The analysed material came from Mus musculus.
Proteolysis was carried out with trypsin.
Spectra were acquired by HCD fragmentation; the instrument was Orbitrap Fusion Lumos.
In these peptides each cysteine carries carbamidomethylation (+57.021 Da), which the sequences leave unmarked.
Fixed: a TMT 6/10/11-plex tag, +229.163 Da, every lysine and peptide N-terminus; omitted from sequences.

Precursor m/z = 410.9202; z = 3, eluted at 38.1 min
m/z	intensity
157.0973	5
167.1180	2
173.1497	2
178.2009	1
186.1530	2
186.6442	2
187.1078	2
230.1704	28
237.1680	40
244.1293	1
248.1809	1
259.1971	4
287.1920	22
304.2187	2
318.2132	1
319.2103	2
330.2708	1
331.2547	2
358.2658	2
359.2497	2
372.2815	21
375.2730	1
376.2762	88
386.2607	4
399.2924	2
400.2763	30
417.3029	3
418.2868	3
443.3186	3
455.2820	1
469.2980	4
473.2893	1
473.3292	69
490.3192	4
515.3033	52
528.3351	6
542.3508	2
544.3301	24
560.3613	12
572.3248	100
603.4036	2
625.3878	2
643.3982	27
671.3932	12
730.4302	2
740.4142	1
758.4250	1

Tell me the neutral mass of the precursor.
Mass (neutral) 1229.739 Da, computed as (m/z − 1.00728) × 3.

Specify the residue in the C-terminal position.
Lysine, written K.

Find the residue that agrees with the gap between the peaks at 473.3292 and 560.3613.
Spacing 87.0321 -> serine (S), residue mass 87.0320.

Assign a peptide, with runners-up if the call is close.
GIN[Deamidated]GVSPK
Estimated probability: 99%

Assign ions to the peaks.
GV internal at 157.10, VS internal at 187.11, intact tag at 230.17, y2 2+ at 237.17, GVS internal at 244.13, a1 at 259.20, b1 at 287.19, y1-H2O at 358.27, y1-NH3 at 359.25, a2 at 372.28, y1 at 376.28, b2 at 400.28, y2 at 473.33, b3 at 515.30, y3-H2O at 542.35, a4 at 544.33, y3 at 560.36, b4 at 572.32, a5 at 643.40, b5 at 671.39, a6 at 730.43, b6-H2O at 740.41, b6 at 758.43

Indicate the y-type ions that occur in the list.
y1, y2 and y3.